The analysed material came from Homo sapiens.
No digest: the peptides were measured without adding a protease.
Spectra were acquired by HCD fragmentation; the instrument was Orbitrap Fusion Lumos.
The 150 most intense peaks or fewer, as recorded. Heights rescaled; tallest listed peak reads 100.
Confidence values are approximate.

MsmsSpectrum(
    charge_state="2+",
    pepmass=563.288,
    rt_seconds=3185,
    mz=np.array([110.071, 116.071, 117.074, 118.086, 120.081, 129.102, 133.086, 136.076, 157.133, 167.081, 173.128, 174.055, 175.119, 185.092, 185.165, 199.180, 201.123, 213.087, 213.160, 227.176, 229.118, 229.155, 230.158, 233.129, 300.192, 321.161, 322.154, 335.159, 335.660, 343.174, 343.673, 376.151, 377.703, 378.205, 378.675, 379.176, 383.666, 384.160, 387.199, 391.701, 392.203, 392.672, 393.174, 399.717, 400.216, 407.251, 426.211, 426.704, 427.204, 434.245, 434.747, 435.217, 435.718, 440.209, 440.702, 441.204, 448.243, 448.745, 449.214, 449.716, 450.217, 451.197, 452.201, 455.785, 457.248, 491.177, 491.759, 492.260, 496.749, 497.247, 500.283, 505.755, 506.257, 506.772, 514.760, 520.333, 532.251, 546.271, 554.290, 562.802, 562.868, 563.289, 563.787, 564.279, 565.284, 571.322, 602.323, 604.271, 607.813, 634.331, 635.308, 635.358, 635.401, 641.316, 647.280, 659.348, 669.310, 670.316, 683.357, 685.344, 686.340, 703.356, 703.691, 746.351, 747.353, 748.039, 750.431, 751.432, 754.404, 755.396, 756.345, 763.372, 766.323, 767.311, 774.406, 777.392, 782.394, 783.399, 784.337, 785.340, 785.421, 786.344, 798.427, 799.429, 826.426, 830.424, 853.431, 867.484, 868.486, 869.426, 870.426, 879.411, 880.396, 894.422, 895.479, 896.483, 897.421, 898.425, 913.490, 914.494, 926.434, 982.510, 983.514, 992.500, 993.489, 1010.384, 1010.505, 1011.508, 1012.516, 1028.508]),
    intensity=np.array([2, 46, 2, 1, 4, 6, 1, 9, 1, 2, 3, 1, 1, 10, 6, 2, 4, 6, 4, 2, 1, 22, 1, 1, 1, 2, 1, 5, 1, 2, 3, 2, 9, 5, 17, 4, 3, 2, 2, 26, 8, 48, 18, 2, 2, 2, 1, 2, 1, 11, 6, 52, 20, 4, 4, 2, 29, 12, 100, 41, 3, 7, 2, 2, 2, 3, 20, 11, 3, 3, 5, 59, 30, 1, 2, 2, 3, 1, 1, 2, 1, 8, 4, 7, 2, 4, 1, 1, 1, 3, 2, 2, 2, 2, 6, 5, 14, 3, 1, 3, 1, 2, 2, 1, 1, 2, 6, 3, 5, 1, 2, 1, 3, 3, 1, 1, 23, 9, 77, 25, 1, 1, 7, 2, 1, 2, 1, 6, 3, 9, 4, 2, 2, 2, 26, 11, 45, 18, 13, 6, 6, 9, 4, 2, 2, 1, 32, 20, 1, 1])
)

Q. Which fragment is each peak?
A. 116.071 y1, 229.155 y2, 635.401 y5, 750.431 y6, 913.490 y7, 457.248 y7²⁺, 213.087 b2, 376.151 b3, 491.177 b4, 647.280 b5, 784.337 b6, 392.672 b6²⁺, 897.421 b7, 449.214 b7²⁺, 1010.505 b8, 505.755 b8²⁺, 895.479 y7-H2O, 448.243 y7-H2O²⁺, 766.323 b6-H2O, 767.311 b6-NH3, 383.666 b6-H2O²⁺, 384.160 b6-NH3²⁺, 879.411 b7-H2O, 880.396 b7-NH3, 440.209 b7-H2O²⁺, 440.702 b7-NH3²⁺, 992.500 b8-H2O, 496.749 b8-H2O²⁺, 497.247 b8-NH3²⁺, 185.092 a2, 756.345 a6, 869.426 a7, 982.510 a8, 563.289 precursor²⁺, 199.180 internal-LL-CO, 227.176 internal-LL, 407.251 internal-RHL, 520.333 internal-RHLL, 532.251 internal-PYDR, 669.310 internal-PYDRH, 782.394 internal-PYDRHL, 110.071 H immonium, 136.076 Y immonium, 117.074 y1 M+1, 230.158 y2 M+1, 393.174 b6²⁺ M+1, 441.204 b7-NH3²⁺ M+1, 448.745 y7-H2O²⁺ M+1, 449.716 b7²⁺ M+1, 450.217 b7²⁺ M+2, 506.257 b8²⁺ M+1, 563.787 precursor²⁺ M+1, 670.316 internal-PYDRH M+1, 751.432 y6 M+1, 783.399 internal-PYDRHL M+1, 785.340 b6 M+1, 786.344 b6 M+2, 870.426 a7 M+1, 896.483 y7-H2O M+1, 898.425 b7 M+1, 914.494 y7 M+1, 983.514 a8 M+1, 1011.508 b8 M+1, 1012.516 b8 M+2

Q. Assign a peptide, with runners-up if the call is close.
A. DPYDRHLLP (prob. 0.99)